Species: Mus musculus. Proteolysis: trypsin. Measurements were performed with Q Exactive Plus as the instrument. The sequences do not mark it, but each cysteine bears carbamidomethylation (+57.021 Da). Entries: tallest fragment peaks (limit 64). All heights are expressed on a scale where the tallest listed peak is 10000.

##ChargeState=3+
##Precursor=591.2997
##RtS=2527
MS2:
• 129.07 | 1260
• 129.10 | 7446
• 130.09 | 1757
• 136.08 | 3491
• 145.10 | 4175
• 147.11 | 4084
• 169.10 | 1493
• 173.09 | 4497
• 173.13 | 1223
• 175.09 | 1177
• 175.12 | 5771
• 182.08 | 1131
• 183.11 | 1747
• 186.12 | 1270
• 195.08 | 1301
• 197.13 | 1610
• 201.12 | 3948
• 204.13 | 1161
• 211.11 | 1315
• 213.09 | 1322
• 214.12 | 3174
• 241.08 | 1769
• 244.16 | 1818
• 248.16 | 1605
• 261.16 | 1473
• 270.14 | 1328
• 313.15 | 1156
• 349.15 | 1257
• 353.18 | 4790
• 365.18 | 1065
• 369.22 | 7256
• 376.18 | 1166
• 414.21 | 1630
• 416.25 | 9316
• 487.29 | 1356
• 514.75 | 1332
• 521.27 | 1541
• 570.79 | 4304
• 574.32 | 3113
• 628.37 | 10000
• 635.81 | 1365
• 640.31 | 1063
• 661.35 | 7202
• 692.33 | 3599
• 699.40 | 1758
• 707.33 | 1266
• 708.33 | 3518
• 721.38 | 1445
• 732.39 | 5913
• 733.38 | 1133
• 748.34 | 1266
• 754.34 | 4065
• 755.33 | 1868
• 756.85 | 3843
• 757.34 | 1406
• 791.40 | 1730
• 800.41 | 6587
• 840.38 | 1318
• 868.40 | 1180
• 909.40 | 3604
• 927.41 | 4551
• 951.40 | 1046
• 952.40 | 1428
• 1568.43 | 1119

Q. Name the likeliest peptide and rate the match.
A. ATPRPDSN[Deamidated]SLASSAPATK, probability 85%; alternatively something unlisted, probability 15%

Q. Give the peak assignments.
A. 129.10 y1-H2O, 130.09 y1-NH3, 145.10 a2, 147.11 y1, 173.09 b2, 248.16 y2, 270.14 b3, 416.25 y4, 487.29 y5, 574.32 y6, 661.35 y7, 708.33 b7-NH3, 732.39 y8, 791.40 y16-H2O^2, 800.41 y16^2, 840.38 b8, 909.40 b9-H2O, 927.41 b9

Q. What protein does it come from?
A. Treacle protein (Tcof1, O08784), residues 1065 to 1082.